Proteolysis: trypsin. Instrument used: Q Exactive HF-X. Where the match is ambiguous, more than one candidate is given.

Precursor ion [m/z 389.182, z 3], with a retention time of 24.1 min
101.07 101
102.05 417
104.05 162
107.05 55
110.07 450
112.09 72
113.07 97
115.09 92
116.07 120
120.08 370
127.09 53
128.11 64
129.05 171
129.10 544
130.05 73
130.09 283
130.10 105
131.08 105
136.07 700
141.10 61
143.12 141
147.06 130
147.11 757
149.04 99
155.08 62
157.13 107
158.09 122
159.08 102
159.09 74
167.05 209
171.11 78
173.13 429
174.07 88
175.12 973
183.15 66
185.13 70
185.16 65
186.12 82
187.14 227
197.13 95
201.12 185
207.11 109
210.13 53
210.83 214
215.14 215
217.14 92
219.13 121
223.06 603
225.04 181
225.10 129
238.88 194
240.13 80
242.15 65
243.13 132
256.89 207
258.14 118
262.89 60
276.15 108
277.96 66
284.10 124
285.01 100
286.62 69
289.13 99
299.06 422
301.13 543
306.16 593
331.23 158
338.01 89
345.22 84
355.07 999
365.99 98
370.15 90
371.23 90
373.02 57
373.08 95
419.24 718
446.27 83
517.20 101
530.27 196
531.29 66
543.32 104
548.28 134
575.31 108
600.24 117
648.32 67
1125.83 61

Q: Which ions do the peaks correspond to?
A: y1 +R (175.12); y2 +M (306.16); y3 +L (419.24); y3^2 (210.13); y4 +E (548.28); b2 +YH (301.13); b4 +SE (517.20); y1-17 (158.09); y2-17 (289.13); y4-18 (530.27); b3-18 (370.15); b5-18 (600.24); immonium E (102.05); immonium M (104.05); immonium H (110.07); immonium R-17 (112.09); immonium Y (136.07)

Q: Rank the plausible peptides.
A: YHSETELMR
Certainty: 99%

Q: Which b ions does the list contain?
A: b2 and b4.

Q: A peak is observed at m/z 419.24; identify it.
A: The signal at m/z 419.24 corresponds to y3, namely the last 3 residues (LMR), charge 1+.

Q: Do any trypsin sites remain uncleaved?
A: No site was missed.